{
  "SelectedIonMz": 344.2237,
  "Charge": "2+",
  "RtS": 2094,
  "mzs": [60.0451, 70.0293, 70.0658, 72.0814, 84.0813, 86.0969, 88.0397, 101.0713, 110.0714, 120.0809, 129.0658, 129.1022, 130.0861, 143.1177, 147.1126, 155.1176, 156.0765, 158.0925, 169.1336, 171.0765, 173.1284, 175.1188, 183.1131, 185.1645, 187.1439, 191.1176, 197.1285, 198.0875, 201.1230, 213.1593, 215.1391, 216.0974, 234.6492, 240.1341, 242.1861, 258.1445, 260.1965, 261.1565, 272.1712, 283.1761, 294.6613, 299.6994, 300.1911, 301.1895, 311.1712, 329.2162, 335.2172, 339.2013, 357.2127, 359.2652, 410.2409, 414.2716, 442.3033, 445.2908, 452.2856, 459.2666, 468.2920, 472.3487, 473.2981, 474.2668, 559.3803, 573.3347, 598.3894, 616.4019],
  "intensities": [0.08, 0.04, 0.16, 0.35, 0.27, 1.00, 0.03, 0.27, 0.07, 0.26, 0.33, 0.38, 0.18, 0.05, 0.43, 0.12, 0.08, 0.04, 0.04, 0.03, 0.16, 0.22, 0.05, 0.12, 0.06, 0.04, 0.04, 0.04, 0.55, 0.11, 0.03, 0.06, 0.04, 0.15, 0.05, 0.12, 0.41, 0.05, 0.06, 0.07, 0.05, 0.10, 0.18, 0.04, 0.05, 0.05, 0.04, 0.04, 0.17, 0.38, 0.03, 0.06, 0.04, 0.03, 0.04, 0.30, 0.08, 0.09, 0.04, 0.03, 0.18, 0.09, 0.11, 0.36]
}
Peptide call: AGSIVLK (firm, 99%)
Mods: none | Mass error: +0.2 ppm | Share of listed intensity explained: 74% | Cleavages seen: 6 of 6 | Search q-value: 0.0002 | Protein: Actin-related protein 2/3 complex subunit 5 (Arpc5, Q9CPW4) | Position in protein: 75-81 | Precursor neutral mass: 686.433 Da
Fragment assignments: 60.0451 (immonium S); 72.0814 (immonium V); 84.0813 (immonium K-NH3); 86.0969 (immonium L/I); 101.0713 (a2); 129.0658 (b2); 129.1022 (y1-H2O); 130.0861 (y1-NH3); 147.1126 (y1); 173.1284 (SI-CO internal); 183.1131 (SI-H2O internal); 185.1645 (IV-CO internal); 198.0875 (b3-H2O); 201.1230 (SI internal); 213.1593 (IV internal); 216.0974 (b3); 240.1341 (GSI-H2O internal); 242.1861 (y2-H2O); 258.1445 (GSI internal); 260.1965 (y2); 299.6994 (y6-H2O++); 300.1911 (y6-NH3++); 311.1712 (b4-H2O); 335.2172 (parent-H2O++); 357.2127 (GSIV internal); 359.2652 (y3); 410.2409 (b5-H2O); 472.3487 (y4); 559.3803 (y5); 598.3894 (y6-H2O); 616.4019 (y6)

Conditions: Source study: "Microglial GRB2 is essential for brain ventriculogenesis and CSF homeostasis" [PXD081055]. Sample origin: Mus musculus. Sample conditions: material: whole brain; genotype: microglia-specific Grb2 knockout (Cx3cr1-Cre Grb2 fl/fl); health: hydrocephalus. Enzyme: trypsin. Spectra from Q Exactive Plus, fragmentation method HCD.